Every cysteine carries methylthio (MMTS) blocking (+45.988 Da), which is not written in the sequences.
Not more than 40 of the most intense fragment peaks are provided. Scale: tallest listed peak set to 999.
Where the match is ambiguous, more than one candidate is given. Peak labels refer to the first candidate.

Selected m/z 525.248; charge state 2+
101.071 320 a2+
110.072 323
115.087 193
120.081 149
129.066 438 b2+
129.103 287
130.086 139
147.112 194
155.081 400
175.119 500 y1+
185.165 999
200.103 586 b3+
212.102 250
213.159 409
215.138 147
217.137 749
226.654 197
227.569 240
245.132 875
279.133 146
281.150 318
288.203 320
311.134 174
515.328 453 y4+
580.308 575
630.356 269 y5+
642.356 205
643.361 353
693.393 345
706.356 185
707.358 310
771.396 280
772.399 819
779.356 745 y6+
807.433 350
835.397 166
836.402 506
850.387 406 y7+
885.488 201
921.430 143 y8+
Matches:
1) GAAACDLVQR	near certain, 99%
Modifications: only the fixed ones
Molecular formula: C41H72N14O14S2
Theoretical neutral mass: 1048.4794 Da
Backbone bonds with an ion: 6 of 9
Residues whose order the peaks leave open: G1-A2, L7-Q9

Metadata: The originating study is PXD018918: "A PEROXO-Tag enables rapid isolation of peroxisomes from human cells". This one is from Homo sapiens. The sample: strain: HEK293T; material: whole-cell lysate; extract: none (whole-cell digest); pool: Control-PEROXO and HA-PEROXO cells combined, high pH fractionated. Digestion of the proteins employed trypsin. Instrument of acquisition: Q Exactive HF-X.